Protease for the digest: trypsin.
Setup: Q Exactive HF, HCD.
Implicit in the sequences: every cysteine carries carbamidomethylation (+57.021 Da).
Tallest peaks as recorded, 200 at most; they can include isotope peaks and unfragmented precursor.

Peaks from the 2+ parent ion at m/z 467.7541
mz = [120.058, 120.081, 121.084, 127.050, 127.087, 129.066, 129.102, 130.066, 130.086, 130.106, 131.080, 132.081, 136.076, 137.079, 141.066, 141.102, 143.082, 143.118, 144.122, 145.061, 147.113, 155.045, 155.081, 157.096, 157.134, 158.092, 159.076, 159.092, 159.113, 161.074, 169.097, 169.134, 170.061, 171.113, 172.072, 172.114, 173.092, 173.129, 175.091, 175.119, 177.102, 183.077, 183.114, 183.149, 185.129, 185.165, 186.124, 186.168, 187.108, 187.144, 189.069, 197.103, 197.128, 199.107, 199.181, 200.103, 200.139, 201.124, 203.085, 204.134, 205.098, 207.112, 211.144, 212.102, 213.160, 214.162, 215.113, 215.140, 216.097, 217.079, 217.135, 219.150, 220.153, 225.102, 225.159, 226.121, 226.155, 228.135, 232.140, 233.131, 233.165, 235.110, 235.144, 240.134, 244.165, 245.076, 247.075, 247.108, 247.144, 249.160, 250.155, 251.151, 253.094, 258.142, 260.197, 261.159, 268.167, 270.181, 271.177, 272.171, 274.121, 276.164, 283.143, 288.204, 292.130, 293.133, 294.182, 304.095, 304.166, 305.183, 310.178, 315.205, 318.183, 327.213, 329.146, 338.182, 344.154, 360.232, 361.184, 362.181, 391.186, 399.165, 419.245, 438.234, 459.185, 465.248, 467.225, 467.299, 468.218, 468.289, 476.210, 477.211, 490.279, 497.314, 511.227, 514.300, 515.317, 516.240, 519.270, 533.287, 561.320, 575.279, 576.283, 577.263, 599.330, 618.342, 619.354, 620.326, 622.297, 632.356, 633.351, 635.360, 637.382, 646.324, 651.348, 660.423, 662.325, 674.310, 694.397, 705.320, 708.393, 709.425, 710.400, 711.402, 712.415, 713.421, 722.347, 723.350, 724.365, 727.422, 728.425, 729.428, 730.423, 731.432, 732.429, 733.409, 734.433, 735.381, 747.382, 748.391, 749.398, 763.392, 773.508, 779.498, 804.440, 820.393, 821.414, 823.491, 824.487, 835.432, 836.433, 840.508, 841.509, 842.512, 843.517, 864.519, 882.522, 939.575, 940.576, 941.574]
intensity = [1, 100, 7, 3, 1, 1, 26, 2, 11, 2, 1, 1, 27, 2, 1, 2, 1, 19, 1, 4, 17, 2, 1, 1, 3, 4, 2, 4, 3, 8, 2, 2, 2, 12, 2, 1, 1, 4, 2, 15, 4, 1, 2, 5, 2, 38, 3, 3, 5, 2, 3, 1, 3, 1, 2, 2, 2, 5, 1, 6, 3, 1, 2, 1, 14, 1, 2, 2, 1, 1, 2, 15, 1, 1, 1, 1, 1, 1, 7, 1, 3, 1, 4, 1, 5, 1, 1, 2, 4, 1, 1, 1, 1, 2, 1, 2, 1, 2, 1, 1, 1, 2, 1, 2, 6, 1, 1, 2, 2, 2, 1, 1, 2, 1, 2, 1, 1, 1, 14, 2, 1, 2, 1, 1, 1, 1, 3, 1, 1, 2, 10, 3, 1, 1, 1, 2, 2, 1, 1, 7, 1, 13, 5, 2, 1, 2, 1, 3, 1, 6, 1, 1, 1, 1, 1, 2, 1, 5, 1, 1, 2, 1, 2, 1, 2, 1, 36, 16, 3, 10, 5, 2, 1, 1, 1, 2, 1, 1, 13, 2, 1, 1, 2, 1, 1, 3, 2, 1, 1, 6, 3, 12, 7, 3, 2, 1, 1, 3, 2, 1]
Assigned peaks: 120.081: imm F, 121.084: imm F isotope, 158.092: y1-NH3, 175.119: y1, 185.165: a2, 186.168: a2 isotope, 213.160: b2, 214.162: b2 isotope, 215.113: y2-NH3, 219.150: internal FV-CO, 220.153: internal FV-CO isotope, 232.140: y2, 233.165: internal LF-CO, 245.076: internal DE, 247.144: internal FV, 261.159: internal LF, 344.154: y3-NH3, 360.232: b3, 361.184: y3, 459.185: y4-NH3, 476.210: y4, 477.211: y4 isotope, 575.279: y5, 576.283: y5 isotope, 705.320: y6-NH3, 722.347: y6, 723.350: y6 isotope, 835.432: y7, 836.433: y7 isotope
Possible peptides: {"VLFVDEGR": 0.99}
Modifications: none | Formula: C42H67N11O13 | Mass error: +1.8 ppm | Bond coverage: 7 of 7 | Residues the ladder does not order: none